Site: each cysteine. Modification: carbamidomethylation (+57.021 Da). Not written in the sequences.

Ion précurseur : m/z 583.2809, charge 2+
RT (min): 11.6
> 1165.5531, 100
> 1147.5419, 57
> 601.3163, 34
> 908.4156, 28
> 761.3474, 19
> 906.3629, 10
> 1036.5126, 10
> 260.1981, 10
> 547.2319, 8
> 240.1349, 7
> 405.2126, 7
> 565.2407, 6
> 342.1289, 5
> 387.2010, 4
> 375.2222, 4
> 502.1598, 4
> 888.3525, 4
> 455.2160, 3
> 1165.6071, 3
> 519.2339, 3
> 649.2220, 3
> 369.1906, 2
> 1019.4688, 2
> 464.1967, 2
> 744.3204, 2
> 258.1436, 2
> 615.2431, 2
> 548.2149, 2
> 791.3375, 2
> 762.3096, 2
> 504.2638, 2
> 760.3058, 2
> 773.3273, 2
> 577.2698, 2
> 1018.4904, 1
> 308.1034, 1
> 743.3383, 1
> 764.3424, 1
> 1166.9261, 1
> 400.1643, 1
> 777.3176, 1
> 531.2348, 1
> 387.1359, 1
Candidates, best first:
- EKFCPEDLK [0.99]
Mods: only the fixed ones | Formula: C51H80N12O17S | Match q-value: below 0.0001 | Species: Akkermansia muciniphila
Peak annotations: y2 = 260.1981; y3 = 375.2222; y4 = 504.2638; y5 = 601.3163; y6 = 761.3474; y7 = 908.4156; y8 = 1036.5126; b2 = 258.1436; b3 = 405.2126; b4 = 565.2407; b6 = 791.3375; b7 = 906.3629; y6-H2O = 743.3383; y6-NH3 = 744.3204; y8-H2O = 1018.4904; b2-H2O = 240.1349; b3-H2O = 387.2010; b4-H2O = 547.2319; b4-NH3 = 548.2149; b6-H2O = 773.3273; b7-H2O = 888.3525; prec = 1165.5531; internal FC = 308.1034; internal PED = 342.1289; internal CPED = 502.1598

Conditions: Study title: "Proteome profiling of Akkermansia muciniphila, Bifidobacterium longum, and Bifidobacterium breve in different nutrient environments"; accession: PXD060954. Taxonomy: Akkermansia muciniphila ATCC BAA-835. The study asks how glycans shape growth and protein expression of Akkermansia muciniphila, Bifidobacterium breve and Bifidobacterium longum in monoculture and pairwise co-culture. Cultures were grown anaerobically for 24 h in BHI base medium alone or with glucose + N-acetylglucosamine, mucin or arabinoxylan, with three biological replicates each, and analysed by label-free proteomics. Conditions of this sample: strain: ATCC BAA-835; treatment: monoculture; medium: BHI base medium; material: cell pellet; time: 24 h. For digestion, trypsin was used. MS/MS acquired on timsTOF Pro.